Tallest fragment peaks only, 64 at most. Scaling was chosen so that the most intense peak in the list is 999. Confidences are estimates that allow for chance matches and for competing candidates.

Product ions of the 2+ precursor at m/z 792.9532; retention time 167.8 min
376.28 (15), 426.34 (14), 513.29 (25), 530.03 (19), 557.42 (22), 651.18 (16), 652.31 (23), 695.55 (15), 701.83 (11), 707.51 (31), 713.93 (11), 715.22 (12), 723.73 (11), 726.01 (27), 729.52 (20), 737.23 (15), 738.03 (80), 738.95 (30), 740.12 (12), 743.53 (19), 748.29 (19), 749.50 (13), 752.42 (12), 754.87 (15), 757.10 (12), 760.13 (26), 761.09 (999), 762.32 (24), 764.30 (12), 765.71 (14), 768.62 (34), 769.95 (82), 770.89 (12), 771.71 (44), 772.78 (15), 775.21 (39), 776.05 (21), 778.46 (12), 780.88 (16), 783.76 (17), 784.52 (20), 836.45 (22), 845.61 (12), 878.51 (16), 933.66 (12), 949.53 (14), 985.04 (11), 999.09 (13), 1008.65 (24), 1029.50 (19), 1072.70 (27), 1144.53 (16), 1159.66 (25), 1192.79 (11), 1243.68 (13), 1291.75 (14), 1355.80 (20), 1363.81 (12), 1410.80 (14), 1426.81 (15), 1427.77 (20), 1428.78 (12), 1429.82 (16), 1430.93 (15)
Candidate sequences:
- [+229.1629]-YGSDIIPFSK[+229.1629] (prob. 0.90)
Modified residues: a TMT 6/10/11-plex tag on the N-terminus and a TMT 6/10/11-plex tag on K10; Matched intensity: 2%; Protein: X-ray repair cross-complementing protein 5 (Xrcc5, P27641); Position in protein: 316-325; Protein's organism: Mus musculus; Observed mass: 1583.892 Da; Order taken from the database: Y1-D4, P7-K10
Ion assignments: 707.51 (y(4)); 652.31 (b(4))

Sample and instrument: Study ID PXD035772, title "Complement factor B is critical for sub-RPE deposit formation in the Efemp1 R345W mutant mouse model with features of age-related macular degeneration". The sample comes from Mus musculus. Digestion enzyme: trypsin. How were the spectra acquired? On Orbitrap Fusion Lumos, using CID. Fragment tolerance: 0.5 m/z.